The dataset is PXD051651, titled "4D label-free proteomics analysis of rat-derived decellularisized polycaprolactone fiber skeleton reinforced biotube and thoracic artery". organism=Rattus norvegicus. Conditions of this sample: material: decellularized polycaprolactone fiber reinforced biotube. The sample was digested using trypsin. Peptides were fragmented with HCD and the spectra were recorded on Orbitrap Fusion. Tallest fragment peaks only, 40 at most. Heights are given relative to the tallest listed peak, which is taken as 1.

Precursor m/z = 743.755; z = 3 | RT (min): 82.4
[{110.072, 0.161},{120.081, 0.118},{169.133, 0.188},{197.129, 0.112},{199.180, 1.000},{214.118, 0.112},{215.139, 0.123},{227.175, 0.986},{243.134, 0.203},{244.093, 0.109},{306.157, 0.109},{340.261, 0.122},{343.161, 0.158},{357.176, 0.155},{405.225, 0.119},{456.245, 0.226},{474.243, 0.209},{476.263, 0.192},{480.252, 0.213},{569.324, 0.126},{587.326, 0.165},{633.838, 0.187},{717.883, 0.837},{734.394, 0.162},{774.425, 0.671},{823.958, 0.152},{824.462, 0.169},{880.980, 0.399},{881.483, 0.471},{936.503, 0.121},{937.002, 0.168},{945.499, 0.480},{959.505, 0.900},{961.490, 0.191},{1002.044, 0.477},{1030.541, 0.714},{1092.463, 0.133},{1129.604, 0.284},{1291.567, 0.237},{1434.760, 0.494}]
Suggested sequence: LLLENVLPAHVAPQFIGQNR [99%]
Modified residues: none
Chemical formula: C102H165N29O27
Explained intensity: 92%
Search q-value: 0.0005
Protein's organism: Rattus norvegicus
Labelled peaks: 110.072 H immonium | 120.081 F immonium | 199.180 a2 | 214.118 internal-NV | 215.139 internal-LE-CO | 227.175 b2 | 243.134 internal-LE | 244.093 internal-EN | 306.157 internal-PAH | 340.261 b3 | 343.161 internal-ENV | 357.176 internal-LEN | 405.225 internal-PAHV | 456.245 internal-LENV | 474.243 y4 | 476.263 internal-PAHVA | 480.252 y8²⁺ | 587.326 y5 | 633.838 y11²⁺ | 717.883 y13²⁺ | 734.394 y6 | 774.425 y14²⁺ | 823.958 y15²⁺ | 824.462 y15²⁺ iso1 | 880.980 y16²⁺ | 881.483 y16²⁺ iso1 | 936.503 y17-H2O²⁺ | 937.002 y17-H2O²⁺ iso1 | 945.499 y17²⁺ | 959.505 y8 | 1002.044 y18²⁺ | 1030.541 y9 | 1129.604 y10 | 1434.760 y13